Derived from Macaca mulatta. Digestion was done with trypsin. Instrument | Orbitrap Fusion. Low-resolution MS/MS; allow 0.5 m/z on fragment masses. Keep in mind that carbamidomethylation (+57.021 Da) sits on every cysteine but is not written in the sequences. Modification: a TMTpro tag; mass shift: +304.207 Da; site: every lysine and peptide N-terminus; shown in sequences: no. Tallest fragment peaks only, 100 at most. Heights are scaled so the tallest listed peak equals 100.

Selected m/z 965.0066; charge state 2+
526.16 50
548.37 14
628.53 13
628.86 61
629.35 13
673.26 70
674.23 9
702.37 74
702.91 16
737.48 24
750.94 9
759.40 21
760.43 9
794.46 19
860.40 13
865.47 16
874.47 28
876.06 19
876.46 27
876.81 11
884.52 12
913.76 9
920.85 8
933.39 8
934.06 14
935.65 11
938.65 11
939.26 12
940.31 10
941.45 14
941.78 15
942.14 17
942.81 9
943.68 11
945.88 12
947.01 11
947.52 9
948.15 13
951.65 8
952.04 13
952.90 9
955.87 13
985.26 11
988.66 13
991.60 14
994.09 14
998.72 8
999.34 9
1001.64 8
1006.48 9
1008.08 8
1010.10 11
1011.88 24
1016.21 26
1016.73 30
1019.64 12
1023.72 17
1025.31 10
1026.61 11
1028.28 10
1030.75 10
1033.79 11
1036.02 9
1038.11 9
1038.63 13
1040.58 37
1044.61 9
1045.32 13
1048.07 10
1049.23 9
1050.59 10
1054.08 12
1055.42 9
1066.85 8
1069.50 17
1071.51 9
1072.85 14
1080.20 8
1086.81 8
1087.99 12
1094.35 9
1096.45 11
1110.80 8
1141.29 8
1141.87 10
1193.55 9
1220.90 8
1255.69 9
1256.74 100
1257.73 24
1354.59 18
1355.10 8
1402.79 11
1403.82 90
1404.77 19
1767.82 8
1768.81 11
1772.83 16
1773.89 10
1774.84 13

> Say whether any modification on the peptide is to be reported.
None.

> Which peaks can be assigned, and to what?
526.16: y(4) | 673.26: y(5) +F | 1045.32: y(9) | 737.48: b(1) +K | 884.52: b(2) +F | 941.45: b(3) +G | 1040.58: b(4) +V | 1256.74: b(6) +TD | 628.86: b(6) 2+ | 1403.82: b(7) +F | 702.37: b(7) 2+ | 1023.72: b(4)-NH3 | 674.23: y(5) iso1 | 1257.73: b(6) iso1 | 1404.77: b(7) iso1

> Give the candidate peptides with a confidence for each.
KFGVTDFPSCY (confidence 99%)

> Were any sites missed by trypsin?
Count: 1. Location: after K1.

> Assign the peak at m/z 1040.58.
The peak at m/z 1040.58 is b(4): the first 4 residues (KFGV), charge 1+.

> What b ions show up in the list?
b1, b2, b3, b4, b6 and b7.